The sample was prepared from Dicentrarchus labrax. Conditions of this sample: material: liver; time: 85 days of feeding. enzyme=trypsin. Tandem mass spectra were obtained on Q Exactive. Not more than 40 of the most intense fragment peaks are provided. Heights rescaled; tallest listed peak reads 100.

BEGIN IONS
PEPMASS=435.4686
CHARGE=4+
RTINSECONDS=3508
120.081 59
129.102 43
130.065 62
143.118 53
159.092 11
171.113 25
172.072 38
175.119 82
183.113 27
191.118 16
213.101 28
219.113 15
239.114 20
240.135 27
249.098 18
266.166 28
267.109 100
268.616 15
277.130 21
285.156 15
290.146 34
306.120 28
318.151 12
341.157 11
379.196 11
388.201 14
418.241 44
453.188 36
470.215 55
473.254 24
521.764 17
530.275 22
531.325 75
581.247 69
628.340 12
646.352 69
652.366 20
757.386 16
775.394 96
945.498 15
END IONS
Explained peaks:
143.118 internal GL-CO
159.092 imm W
171.113 internal GL
172.072 internal NG
175.119 y1
239.114 a2
249.098 b2-H2O
266.166 y4++
267.109 b2
285.156 internal NGL
290.146 y2
379.196 y6-H2O++
388.201 y6++
418.241 y3
453.188 b3
473.254 y8++
521.764 y9-NH3++
530.275 y9++
531.325 y4
581.247 b4
628.340 y5-H2O
646.352 y5
757.386 y6-H2O
775.394 y6
945.498 y8
Call: HEWQVNGLEDLKDR, 0.99
Modifications: none | Calculated mass: 1737.8434 Da | Precursor mass error: +1.1 ppm | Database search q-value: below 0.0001 | Protein: Cofilin 1 (cfl1, A0A8C4HUB3) | Location: 138-151 | Observed mass: 1737.845 Da | Order taken from the database: H1-E2, G7-L8